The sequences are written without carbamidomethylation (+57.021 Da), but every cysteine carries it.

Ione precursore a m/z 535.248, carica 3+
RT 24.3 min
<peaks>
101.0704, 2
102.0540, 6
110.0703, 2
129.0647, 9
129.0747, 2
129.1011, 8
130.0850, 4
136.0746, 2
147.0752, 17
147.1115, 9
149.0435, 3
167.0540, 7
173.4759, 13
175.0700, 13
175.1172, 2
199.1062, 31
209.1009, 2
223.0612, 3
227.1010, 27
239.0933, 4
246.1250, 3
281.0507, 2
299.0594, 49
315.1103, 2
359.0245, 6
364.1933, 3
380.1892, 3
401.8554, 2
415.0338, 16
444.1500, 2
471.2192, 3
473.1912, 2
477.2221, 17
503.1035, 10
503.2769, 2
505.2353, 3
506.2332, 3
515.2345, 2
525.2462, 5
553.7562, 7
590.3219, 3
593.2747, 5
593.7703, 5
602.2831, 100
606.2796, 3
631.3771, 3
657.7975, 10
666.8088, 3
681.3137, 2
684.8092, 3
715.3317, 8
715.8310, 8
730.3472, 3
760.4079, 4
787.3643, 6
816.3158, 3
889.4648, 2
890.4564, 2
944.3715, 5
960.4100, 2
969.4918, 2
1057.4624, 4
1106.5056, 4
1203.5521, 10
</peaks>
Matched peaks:
- y1, 147.1115
- y4, 503.2769
- y5, 631.3771
- y6, 760.4079
- y7, 889.4648
- y8²⁺, 525.2462
- y9, 1106.5056
- y9²⁺, 553.7562
- y10, 1203.5521
- y10²⁺, 602.2831
- y11²⁺, 666.8088
- y12²⁺, 715.3317
- y12³⁺, 477.2221
- y13³⁺, 506.2332
- b2, 175.0700
- y1-H2O, 129.1011
- y1-NH3, 130.0850
- y10-H2O²⁺, 593.2747
- y10-NH3²⁺, 593.7703
- y11-H2O²⁺, 657.7975
- a2, 147.0752
- PE-CO internal, 199.1062
- PE internal, 227.1010
- PGC internal, 315.1103
- EPGC internal, 444.1500
- Q immonium, 101.0704
- E immonium, 102.0540
- y12²⁺ iso1, 715.8310
Possible identities:
* SSPEPGCEEKDQIK (secure)
Modifications: only the fixed ones
Molecular formula: C65H106N18O27S
Monoisotopic mass: 1602.7196 Da
Intensity explained: 63%
Bonds covered: 11 of 13
Precursor neutral mass: 1602.722 Da
Residues whose order the peaks leave open: D11-I13

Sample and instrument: Species of origin: Labeo rohita. Experimental condition: material: intestine tissue; treatment: vehicle (PBS injection); time: 48 hours post infection. For digestion, trypsin was used. The instrument was Orbitrap Fusion, and the fragmentation method was HCD.